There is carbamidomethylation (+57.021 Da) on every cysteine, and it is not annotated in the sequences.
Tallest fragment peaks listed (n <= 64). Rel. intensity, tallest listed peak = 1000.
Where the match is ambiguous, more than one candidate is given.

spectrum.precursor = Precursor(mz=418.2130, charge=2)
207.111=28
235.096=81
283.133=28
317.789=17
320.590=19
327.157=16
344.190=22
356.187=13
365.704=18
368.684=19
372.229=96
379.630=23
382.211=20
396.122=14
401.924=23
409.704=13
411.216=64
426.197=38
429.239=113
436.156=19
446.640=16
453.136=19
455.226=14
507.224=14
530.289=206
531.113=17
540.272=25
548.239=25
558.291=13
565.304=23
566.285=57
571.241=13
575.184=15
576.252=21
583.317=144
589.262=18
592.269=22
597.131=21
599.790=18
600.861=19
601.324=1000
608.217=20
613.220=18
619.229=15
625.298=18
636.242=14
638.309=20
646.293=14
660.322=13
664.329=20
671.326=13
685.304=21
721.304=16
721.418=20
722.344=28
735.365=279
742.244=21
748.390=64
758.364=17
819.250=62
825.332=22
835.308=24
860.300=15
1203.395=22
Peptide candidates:
#1 SFATGPQK (confidence 0.99)
Monoisotopic mass: 834.4236 Da; Error: -14.5 ppm; Matched intensity: 49%; Bond coverage: 4 of 7; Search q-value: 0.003; Species: Periconia digitata; Observed mass: 834.411 Da; Specificity: one end was not made by the enzyme; Order not fixed by the main ion series: G5-K8
Ion assignments: 207.111 is a2, 409.704 is p-NH3(2+), 429.239 is y4, 530.289 is y5, 583.317 is y6-H2O, 601.324 is y6, 748.390 is y7

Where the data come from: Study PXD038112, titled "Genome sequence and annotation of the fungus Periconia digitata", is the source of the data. Sample: Periconia digitata. Recorded for this sample: strain: Y3 (CNCM I-4278); material: mycelium. The digesting enzyme was trypsin. Measured on timsTOF Pro.